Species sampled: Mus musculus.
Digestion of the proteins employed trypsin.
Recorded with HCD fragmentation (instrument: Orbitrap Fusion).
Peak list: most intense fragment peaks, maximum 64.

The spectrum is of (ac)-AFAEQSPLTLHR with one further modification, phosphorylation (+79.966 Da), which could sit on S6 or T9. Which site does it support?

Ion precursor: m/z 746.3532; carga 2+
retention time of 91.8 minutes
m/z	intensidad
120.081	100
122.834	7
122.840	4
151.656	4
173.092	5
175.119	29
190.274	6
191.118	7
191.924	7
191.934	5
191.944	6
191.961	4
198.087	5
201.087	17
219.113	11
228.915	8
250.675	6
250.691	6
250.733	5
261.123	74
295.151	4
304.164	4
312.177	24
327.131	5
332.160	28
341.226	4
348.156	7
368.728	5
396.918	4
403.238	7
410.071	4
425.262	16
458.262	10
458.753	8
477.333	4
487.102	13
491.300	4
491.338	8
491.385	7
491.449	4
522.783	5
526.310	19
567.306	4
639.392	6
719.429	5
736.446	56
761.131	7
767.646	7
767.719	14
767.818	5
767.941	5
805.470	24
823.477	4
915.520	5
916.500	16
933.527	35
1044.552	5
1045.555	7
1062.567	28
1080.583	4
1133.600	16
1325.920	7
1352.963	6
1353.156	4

Putting the modification on S6 matches y(4) at 526.310, y(5) at 639.392 and y(6) at 736.446; putting it on T9 does not. The site is S6: (ac)-AFAEQS(ph)PLTLHR.

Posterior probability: 0.99
Peak identities: imm. F = 120.081; int(AE-CO) = 173.092; y(1) = 175.119; int(FA-CO) = 191.118; int(AE) = 201.087; int(FA) = 219.113; b(2) = 261.123; y(2)-NH3 = 295.151; a(3) = 304.164; y(2) = 312.177; b(3) = 332.160; int(FAE) = 348.156; y(6)++ = 368.728; y(7)-H3PO4++ = 403.238; y(3) = 425.262; y(4) = 526.310; y(10)-H3PO4++ = 567.306; y(5) = 639.392; y(6) = 736.446; y(7)-H3PO4 = 805.470; y(8)-H3PO4 = 933.527; y(9)-H3PO4 = 1062.567; y(10)-H3PO4 = 1133.600